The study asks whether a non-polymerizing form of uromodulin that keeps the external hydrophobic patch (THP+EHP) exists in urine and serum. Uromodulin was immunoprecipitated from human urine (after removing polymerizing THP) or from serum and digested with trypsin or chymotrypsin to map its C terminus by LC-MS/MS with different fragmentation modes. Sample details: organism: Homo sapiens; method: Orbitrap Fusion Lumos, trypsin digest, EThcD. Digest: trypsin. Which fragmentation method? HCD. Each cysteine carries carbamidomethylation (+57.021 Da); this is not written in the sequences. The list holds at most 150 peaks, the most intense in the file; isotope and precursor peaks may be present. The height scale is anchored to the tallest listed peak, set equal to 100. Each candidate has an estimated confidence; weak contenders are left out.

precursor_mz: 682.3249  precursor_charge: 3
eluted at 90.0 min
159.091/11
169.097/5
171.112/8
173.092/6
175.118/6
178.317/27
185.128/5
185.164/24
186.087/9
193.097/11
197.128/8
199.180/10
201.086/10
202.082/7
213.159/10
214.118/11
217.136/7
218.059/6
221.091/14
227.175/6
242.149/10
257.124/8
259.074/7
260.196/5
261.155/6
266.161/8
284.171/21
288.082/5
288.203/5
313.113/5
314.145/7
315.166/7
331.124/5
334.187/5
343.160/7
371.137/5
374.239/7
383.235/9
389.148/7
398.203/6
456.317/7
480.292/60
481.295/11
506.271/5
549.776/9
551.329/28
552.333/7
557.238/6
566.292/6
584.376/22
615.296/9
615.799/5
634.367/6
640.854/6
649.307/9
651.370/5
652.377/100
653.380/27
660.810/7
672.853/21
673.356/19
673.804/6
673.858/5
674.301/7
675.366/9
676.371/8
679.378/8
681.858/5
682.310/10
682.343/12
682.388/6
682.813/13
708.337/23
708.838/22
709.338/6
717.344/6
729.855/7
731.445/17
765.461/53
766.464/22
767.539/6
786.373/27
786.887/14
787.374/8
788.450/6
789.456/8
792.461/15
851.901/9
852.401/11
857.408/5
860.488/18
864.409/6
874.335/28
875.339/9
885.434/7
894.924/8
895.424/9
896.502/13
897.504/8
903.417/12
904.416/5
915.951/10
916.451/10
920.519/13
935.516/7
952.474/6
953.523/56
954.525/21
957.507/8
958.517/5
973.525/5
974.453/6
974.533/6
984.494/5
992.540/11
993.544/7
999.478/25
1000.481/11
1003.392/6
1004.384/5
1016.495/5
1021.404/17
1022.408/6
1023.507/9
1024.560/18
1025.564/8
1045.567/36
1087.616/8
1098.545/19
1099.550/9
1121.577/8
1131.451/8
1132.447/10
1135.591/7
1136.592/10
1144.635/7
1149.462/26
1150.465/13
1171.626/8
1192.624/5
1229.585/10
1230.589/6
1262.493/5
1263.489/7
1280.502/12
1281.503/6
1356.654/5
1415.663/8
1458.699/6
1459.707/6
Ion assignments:
284.171 → y2
383.235 → y3
480.292 → y4
551.329 → y5
652.377 → y6
765.461 → y7
896.502 → y8
953.523 → y9
1024.560 → y10
1171.626 → y11
1458.699 → y14
729.855 → y14^2+
894.924 → y17^2+
257.124 → b3
314.145 → b4
874.335 → b9
1021.404 → b10
1149.462 → b12
1280.502 → b13
266.161 → y2-H2O
634.367 → y6-H2O
935.516 → y9-H2O
857.408 → y16-H2O^2+
1003.392 → b10-H2O
1131.451 → b12-H2O
1262.493 → b13-H2O
169.097 → int(AP)
173.092 → int(TA)
186.087 → int(GQ)
197.128 → int(PV)
218.059 → int(GC)
288.082 → int(DGD)
334.187 → int(PVH)
389.148 → int(CID)
481.295 → y4 isotope
552.333 → y5 isotope
653.380 → y6 isotope
766.464 → y7 isotope
875.339 → b9 isotope
895.424 → y17^2+ isotope
897.504 → y8 isotope
954.525 → y9 isotope
1022.408 → b10 isotope
1025.564 → y10 isotope
1132.447 → b12-H2O isotope
1150.465 → b12 isotope
1263.489 → b13-H2O isotope
1281.503 → b13 isotope
1459.707 → y14 isotope
Peptide matches:
  AGQGCIDGDFAGMITAPVHK	weak
  AGQGCLDGDFAGMITAPVHK	weak
Neutral mass: 2043.953 Da